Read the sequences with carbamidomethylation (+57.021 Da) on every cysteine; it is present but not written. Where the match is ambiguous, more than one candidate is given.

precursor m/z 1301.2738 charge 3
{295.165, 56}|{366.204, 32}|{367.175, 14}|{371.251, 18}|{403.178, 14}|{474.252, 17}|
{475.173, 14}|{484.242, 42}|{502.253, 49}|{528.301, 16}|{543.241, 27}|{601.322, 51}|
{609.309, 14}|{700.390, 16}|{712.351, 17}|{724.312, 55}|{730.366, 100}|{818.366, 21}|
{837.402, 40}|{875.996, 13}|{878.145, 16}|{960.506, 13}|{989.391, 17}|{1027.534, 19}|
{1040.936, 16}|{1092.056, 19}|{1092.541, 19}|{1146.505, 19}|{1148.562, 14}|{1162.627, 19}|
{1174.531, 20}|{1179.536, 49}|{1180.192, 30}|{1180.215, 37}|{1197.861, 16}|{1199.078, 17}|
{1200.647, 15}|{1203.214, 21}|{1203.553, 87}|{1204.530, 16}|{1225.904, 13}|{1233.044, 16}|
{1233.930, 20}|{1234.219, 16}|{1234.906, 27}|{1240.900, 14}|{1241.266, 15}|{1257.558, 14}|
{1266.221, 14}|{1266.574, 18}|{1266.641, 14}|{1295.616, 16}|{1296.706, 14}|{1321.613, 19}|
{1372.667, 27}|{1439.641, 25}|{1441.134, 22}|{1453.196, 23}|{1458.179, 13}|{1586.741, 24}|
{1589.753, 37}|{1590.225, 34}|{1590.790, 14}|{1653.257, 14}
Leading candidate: VSDTVVEPYNATLSVHQLVENTDETYCIDNEALY
Est. probability: 0.90
Mods: only the fixed ones | Calculated monoisotopic mass: 3900.7888 Da | Error: +2.8 ppm | Backbone bonds with an ion: 10 of 33 | Measured neutral mass: 3900.800 Da
Peak labels:
- y2, 295.165
- y3, 366.204
- y6, 724.312
- y7, 837.402
- y27^2+, 1586.741
- b4, 403.178
- b5, 502.253
- b6, 601.322
- b7, 730.366
- b21^2+, 1148.562
- b26^2+, 1453.196
- b28^2+, 1589.753
- y20-H2O^2+, 1204.530
- b5-H2O, 484.242
- b7-H2O, 712.351
- b13-NH3, 1372.667
- precursor-NH3^3+, 1295.616

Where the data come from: The sample analysed here came from Homo sapiens. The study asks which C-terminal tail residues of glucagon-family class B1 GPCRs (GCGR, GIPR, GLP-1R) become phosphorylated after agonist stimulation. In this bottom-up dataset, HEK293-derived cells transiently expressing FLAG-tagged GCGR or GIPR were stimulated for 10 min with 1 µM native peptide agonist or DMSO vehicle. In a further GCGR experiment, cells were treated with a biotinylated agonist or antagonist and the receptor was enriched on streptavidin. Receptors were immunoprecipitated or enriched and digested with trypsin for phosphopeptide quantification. Sample conditions: strain: FreeStyle 293-F; material: cells; treatment: vehicle (DMSO); time: 10 min. Cleaved with trypsin.